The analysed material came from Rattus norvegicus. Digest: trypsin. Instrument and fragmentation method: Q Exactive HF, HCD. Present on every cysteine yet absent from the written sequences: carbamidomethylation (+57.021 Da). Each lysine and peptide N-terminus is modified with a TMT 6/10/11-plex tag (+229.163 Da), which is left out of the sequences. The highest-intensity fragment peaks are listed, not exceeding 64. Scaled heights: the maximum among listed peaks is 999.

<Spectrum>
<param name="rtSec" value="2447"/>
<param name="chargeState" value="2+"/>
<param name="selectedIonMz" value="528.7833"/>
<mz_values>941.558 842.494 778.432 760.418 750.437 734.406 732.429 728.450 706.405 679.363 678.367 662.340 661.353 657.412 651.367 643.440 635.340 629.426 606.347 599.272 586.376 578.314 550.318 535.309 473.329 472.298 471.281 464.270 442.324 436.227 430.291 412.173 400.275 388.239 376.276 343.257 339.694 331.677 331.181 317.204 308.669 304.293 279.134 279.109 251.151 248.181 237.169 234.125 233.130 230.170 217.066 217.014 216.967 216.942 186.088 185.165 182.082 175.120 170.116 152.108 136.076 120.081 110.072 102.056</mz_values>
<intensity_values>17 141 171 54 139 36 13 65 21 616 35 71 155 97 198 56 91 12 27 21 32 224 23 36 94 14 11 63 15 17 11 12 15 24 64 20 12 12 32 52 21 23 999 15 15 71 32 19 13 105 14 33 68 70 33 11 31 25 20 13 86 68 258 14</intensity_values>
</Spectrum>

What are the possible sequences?
SFNTVPY
Probability: 98%

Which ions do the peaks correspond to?
- y1, 182.082
- y2, 279.134
- b1, 317.204
- b2, 464.270
- b3, 578.314
- b4, 679.363
- b5, 778.432
- b4-18, 661.353
- b4-17, 662.340
- b5-18, 760.418
- a3, 550.318
- a4, 651.367
- a5, 750.437
- immonium F, 120.081
- immonium Y, 136.076
- whole tag, 230.170